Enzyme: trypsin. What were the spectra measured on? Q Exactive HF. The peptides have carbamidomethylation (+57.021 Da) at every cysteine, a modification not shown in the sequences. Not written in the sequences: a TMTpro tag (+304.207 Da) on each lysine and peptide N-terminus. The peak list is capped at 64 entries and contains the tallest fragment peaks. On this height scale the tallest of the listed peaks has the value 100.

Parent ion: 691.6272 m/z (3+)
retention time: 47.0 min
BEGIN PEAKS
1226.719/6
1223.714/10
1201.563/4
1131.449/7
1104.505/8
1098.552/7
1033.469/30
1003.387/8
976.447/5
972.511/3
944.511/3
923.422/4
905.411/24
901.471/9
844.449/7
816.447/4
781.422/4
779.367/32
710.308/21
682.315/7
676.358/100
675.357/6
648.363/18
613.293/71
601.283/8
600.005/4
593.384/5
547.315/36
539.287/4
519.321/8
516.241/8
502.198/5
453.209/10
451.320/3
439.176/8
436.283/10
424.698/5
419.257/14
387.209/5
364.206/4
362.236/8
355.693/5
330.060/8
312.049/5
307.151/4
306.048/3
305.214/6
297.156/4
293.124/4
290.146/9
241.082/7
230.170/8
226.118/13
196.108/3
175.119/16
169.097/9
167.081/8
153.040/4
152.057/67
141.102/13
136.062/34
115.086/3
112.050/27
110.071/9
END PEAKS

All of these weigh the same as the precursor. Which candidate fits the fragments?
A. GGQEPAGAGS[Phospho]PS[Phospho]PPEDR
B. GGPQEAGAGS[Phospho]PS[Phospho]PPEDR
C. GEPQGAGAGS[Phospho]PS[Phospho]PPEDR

A fits best. The counts of b and y ions that match are 13 for A, 11 for B and 10 for C.

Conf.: 0.99
Fragment annotation:
y1 175.12
y2 290.15
y4 516.24
y5 613.29
y5++ 307.15
y7++ 439.18
b1 362.24
b2 419.26
b3 547.32
b4 676.36
b6 844.45
b7 901.47
b8 972.51
y6-H3PO4 682.32
y7-H3PO4 779.37
y9-H3PO4 1003.39
y9-H3PO4++ 502.20
y11-H3PO4 1131.45
b10-H3PO4 1098.55
a3 519.32
a4 648.36
a8 944.51
internal-PA-CO 141.10
internal-PA 169.10
internal-PAG 226.12
internal-PAGA 297.16
cleaved tag 305.21